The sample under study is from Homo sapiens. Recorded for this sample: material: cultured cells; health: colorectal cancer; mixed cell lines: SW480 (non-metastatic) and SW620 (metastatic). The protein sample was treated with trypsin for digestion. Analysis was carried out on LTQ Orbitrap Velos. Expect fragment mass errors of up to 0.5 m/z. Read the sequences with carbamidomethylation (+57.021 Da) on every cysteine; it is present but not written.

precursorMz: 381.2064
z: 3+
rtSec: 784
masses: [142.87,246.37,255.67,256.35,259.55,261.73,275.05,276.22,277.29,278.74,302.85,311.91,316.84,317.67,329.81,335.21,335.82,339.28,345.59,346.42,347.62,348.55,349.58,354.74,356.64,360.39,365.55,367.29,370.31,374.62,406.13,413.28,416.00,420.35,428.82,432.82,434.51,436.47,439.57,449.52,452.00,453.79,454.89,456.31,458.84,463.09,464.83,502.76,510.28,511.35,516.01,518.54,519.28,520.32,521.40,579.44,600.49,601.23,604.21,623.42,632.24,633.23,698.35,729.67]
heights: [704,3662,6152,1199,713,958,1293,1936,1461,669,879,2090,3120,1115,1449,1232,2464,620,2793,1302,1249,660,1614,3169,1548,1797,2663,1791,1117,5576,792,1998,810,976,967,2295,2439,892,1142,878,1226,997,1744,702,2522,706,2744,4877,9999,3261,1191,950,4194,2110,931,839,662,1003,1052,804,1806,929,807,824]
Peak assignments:
y6+++	246.37
y4++	255.67
y2	276.22
b5++	316.84
b3	406.13
y3	413.28
y7++	434.51
y8++	502.76
y4	510.28
y4 isotope	511.35
b4	519.28
y5	623.42
Ranked matches:
#1 HHMILPHTR [99%]
Elemental formula: C50H80N18O11S | Theoretical neutral mass: 1140.5975 Da | Error: -0.1 ppm | Share of listed intensity explained: 37% | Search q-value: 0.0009 | Measured neutral mass: 1140.597 Da | Order not shown by the fragments: T8-R9